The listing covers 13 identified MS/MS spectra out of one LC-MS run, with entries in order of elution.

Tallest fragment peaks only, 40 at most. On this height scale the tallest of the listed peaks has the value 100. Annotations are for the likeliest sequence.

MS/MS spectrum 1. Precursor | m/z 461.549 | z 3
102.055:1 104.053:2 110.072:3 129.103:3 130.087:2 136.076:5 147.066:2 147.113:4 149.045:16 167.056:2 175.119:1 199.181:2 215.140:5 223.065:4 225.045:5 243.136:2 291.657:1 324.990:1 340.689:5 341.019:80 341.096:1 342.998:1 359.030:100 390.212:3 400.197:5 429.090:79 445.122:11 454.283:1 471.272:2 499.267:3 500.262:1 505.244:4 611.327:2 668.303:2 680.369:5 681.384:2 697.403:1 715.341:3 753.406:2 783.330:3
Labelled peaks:
* 175.12 = y1 +R
* 390.21 = y3 +SQ
* 505.24 = y4 +D
* 668.30 = y5 +Y
* 783.33 = y6 +D
* 400.20 = b3 +REN
* 499.27 = b4 +V
* 715.34 = b6 +TD
* 291.66 = b5-H2O^2
* 471.27 = a4
* 102.06 = imm(E)
* 136.08 = imm(Y)
Sequence: RENVTDYDSQR
Assignment confidence: highly likely, 90%
Bonds covered: 7 of 10
Protein: COX3 mRNA-specific translational activator PET494 (PET494, P07390)

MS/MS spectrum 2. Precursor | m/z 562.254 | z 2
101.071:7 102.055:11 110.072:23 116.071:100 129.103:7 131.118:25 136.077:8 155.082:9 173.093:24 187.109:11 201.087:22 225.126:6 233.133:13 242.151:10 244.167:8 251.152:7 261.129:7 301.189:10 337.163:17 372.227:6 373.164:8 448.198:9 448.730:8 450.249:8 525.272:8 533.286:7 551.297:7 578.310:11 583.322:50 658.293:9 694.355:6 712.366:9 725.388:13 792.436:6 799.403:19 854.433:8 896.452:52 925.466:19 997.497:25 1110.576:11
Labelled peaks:
* 116.07 = y1 +P
* 187.11 = y2 +A
* 448.20 = y5 +SSS
* 261.13 = b2 +M[Oxidation]I
* 658.29 = b7-H2O
* 233.13 = a2
Sequence: M[Oxidation]ISGPSSSSSAP
Assignment confidence: highly likely, 90%
Bonds covered: 4 of 11
Protein: Holocytochrome-c synthase (CYC3, P06182)

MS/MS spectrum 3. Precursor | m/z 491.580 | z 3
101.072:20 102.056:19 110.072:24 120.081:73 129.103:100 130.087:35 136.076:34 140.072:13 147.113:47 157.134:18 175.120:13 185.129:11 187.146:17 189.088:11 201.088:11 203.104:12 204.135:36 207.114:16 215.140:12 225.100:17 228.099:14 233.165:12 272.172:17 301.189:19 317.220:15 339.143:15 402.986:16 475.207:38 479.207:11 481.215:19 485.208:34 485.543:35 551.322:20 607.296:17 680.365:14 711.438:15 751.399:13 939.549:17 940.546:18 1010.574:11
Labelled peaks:
* 147.11 = y1 +K
* 225.10 = b2 +SH
* 339.14 = b3 +N
* 129.10 = y1-H2O
* 130.09 = y1-NH3
* 102.06 = imm(E)
* 110.07 = imm(H)
* 120.08 = imm(F)
* 136.08 = imm(Y)
Sequence: SHNYKETFTFAK
Assignment confidence: highly likely, 90%
Bonds covered: 3 of 11
Protein: Ubiquinone biosynthesis protein COQ9, mitochondrial (COQ9, Q05779)

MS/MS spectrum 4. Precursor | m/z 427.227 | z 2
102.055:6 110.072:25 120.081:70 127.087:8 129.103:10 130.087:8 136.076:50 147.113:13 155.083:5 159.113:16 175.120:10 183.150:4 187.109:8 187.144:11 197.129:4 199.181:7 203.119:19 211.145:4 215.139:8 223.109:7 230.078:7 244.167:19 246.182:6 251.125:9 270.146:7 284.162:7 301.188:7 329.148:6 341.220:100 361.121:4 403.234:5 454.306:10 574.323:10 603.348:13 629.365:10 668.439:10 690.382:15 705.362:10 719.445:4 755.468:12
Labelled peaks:
* 175.12 = y1 +R
* 403.23 = y3 +LD
* 603.35 = y5 +SL
* 690.38 = y6 +S
* 223.11 = a2
* 136.08 = imm(Y)
Sequence: YSSLLDR
Assignment confidence: highly likely, 95%
Bonds covered: 4 of 6
Protein: Protein MSS18 (MSS18, P08593)

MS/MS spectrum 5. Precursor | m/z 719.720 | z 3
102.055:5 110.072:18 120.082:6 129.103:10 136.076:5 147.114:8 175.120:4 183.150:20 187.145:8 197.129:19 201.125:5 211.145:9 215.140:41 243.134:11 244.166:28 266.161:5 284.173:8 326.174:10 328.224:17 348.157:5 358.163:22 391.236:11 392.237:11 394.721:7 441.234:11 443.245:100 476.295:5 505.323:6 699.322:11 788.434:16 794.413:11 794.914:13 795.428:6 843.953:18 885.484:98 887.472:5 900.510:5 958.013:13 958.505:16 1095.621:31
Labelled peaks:
* 147.11 = y1 +K
* 284.17 = y2 +H
* 794.41 = y13^2
* 843.95 = y14^2 +V
* 900.51 = y15^2 +I
* 958.01 = y16^2 +D
* 243.13 = b2 +LE
* 358.16 = b3 +D
* 129.10 = y1-H2O
* 266.16 = y2-H2O
* 215.14 = a2
* 326.17 = internal-IPD
* 102.06 = imm(E)
* 110.07 = imm(H)
* 794.91 = y13^2 M+1
Sequence: LEDIVVERIPDSELQHHK
Assignment confidence: highly likely, 90%
Bonds covered: 6 of 17
Protein: Lon protease homolog, mitochondrial (PIM1, P36775)
Looks chimeric with: ITEPIPPTTSNLR [z=2] - y1 175.12, b4 441.23, y7 788.43, y8 885.48, y10 1095.62

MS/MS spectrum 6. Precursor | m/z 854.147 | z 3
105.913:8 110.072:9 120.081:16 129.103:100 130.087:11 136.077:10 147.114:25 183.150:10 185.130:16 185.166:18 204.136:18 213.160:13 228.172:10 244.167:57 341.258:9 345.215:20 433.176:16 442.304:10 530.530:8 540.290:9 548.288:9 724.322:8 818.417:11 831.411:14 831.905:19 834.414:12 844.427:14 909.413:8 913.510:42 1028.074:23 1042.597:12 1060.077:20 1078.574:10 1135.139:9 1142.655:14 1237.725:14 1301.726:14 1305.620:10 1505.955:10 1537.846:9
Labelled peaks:
* 147.11 = y1 +K
* 244.17 = y2 +P
* 345.22 = y3 +T
* 1301.73 = y11
* 1060.08 = y19^2
* 228.17 = b2 +KV
* 341.26 = b3 +I
* 442.30 = b4 +T
* 129.10 = y1-H2O
* 130.09 = y1-NH3
* 1237.73 = y11-CH4SO
* 1028.07 = y19-CH4SO^2
* 120.08 = imm(F)
Sequence: KVITPSSTVAM[Oxidation]KPM[Oxidation]ELPFIITPK
Assignment confidence: highly likely, 90%
Bonds covered: 7 of 22
Protein: Carnitine O-acetyltransferase, mitochondrial (CAT2, P32796)

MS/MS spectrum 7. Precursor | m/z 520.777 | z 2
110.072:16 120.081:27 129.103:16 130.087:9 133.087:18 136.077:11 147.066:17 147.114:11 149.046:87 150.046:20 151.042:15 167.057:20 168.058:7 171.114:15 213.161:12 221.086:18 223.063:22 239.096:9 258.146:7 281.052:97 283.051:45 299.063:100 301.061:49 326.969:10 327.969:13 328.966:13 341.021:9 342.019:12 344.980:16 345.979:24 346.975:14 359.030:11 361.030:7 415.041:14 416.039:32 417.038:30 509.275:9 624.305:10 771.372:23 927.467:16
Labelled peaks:
* 147.11 = y1 +K
* 509.28 = y4 +SFQ
* 624.31 = y5 +D
* 771.37 = y6 +F
* 927.47 = y8 +GV
* 171.11 = b2 +LG
* 129.10 = y1-H2O
* 130.09 = y1-NH3
* 258.15 = y2-NH3
* 120.08 = imm(F)
Sequence: LGVFDSFQK
Assignment confidence: highly likely, 90%
Bonds covered: 6 of 8
Protein: Ribonuclease Z (TRZ1, P36159)

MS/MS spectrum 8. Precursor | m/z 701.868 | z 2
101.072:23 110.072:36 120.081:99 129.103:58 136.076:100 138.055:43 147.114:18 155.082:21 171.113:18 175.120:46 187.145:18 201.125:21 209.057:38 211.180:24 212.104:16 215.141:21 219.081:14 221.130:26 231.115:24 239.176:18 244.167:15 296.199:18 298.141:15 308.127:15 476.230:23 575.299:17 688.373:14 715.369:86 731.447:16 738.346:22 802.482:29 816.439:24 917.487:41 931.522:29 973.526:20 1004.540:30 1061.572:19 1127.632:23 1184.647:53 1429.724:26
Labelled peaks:
* 175.12 = y1 +R
* 476.23 = y3 +WD
* 575.30 = y4 +V
* 816.44 = y6 +QL
* 917.49 = y7 +T
* 1127.63 = y9 +PL
* 1184.65 = y10 +G
* 219.08 = b2 +AM[Oxidation]
* 155.08 = b2-CH4SO
* 212.10 = b3-CH4SO
* 101.07 = imm(Q)
Sequence: AM[Oxidation]GPLTQLVWDR
Assignment confidence: almost certain, 99%
Bonds covered: 7 of 11
Protein: Citrate synthase 3, mitochondrial (CIT3, P43635)

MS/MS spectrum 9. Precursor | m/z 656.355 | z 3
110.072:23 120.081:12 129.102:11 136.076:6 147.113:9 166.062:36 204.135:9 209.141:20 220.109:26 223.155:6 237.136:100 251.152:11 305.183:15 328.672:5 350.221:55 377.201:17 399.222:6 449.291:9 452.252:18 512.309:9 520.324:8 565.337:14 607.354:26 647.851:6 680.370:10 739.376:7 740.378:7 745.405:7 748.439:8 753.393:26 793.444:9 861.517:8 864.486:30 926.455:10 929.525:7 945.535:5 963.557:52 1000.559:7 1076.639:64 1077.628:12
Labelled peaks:
* 328.67 = y6^2
* 753.39 = y7 +P
* 377.20 = y7^2
* 745.41 = b6
* 929.53 = b8 +LA
* 1000.56 = b9 +A
* 110.07 = imm(H)
* 120.08 = imm(F)
* 136.08 = imm(Y)
Sequence: LLFAHYLAAVDPPSPEAR
Assignment confidence: highly likely, 90%
Bonds covered: 5 of 17
Protein: Altered inheritance of mitochondria protein 46, mitochondrial (AIM46, P38885)

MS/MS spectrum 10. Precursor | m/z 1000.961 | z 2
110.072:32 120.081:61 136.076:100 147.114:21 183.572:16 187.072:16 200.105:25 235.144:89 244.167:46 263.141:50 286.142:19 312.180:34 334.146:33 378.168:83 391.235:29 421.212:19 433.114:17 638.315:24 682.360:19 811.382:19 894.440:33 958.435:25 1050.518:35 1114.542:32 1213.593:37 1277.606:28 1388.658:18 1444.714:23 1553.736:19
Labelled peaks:
* 147.11 = y1 +K
* 244.17 = y2 +P
* 391.24 = y3 +F
* 682.36 = y5 +YQ
* 958.44 = y7 +M[Oxidation]E
* 1114.54 = y9 +GV
* 1277.61 = y10 +Y
* 263.14 = b2 +YV
* 378.17 = b3 +D
* 894.44 = y7-CH4SO
* 1213.59 = y10-CH4SO
* 235.14 = a2
* 187.07 = internal-DA
* 286.14 = internal-VDA
* 120.08 = imm(F)
* 136.08 = imm(Y)
Sequence: YVDAFQYGVM[Oxidation]EYQFPK
Assignment confidence: almost certain, 99%
Bonds covered: 9 of 15
Protein: Peroxisomal acyl-coenzyme A thioester hydrolase 1 (TES1, P41903)

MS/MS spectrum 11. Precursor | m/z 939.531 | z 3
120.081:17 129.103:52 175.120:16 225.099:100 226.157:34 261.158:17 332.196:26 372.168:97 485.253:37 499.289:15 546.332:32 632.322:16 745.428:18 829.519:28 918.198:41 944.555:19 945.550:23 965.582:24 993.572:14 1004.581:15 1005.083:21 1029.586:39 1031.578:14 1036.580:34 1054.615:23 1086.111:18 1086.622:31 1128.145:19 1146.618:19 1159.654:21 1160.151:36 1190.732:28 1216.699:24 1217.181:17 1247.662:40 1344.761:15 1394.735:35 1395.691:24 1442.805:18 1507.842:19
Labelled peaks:
* 175.12 = y1 +R
* 1029.59 = y9
* 1442.81 = y13
* 1036.58 = y19^2
* 1086.11 = y20^2 +V
* 1159.65 = y21^2 +F
* 1344.76 = y24^2 +EQL
* 499.29 = b4
* 745.43 = b6 +FV
* 965.58 = y9-CH4SO
* 1190.73 = y11-CH4SO
* 1004.58 = y19-CH4SO^2
* 918.20 = precursor-CH4SO^3
* 120.08 = imm(F)
* 1005.08 = y19-CH4SO^2 M+1
* 1086.62 = y20^2 M+1
* 1160.15 = y21^2 M+1
Sequence: KEQLFVSQLTSITSPKPSLPM[Oxidation]SLLR
Assignment confidence: highly likely, 90%
Bonds covered: 7 of 24
Protein: Small ribosomal subunit protein mS47 (EHD3, P28817)

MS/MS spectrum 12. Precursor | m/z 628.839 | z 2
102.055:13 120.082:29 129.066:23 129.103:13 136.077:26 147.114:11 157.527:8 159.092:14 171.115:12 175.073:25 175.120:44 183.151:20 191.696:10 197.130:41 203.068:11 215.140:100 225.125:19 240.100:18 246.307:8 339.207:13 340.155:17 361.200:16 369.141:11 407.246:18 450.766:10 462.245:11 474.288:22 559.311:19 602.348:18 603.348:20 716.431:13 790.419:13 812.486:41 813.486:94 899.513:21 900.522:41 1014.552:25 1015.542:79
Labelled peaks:
* 175.12 = y1 +R
* 361.20 = y2 +W
* 474.29 = y3 +L
* 602.35 = y4 +Q
* 812.49 = y6 +PL
* 899.51 = y7 +S
* 1014.55 = y8 +D
* 225.13 = b2-H2O
* 340.16 = b3-H2O
* 102.06 = a1
* 215.14 = a2
* 339.21 = internal-PLQ
* 159.09 = imm(W)
Sequence: EIDSPLQLWR
Assignment confidence: almost certain, 99%
Bonds covered: 7 of 9
Protein: Mitochondrial glycine transporter (HEM25, Q07534)

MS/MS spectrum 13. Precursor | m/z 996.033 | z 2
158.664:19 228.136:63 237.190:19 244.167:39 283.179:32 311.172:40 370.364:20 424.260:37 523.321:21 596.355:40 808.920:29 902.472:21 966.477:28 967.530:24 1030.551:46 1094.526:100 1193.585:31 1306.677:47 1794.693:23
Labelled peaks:
* 244.17 = y2 +PK
* 966.48 = y9
* 1094.53 = y11 +GA
* 1193.59 = y12 +V
* 1306.68 = y13 +L
* 808.92 = y17^2
* 228.14 = b2 +LN
* 902.47 = y9-CH4SO
* 311.17 = internal-NVP
* 523.32 = internal-PGGVLV
Sequence: LNFPGGVLVGASAGFM[Oxidation]NVPK
Assignment confidence: highly likely, 90%
Bonds covered: 7 of 19
Protein: Probable electron transfer flavoprotein-ubiquinone oxidoreductase, mitochondrial (CIR2, Q08822)

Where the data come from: The biological material was derived from Saccharomyces cerevisiae. Recorded for this sample: material: mitochondria; genotype: fmp40 deletion; method: Orbitrap Exploris 480, DDA positive mode. Enzyme used for proteolysis: trypsin. Fragmentation method: HCD.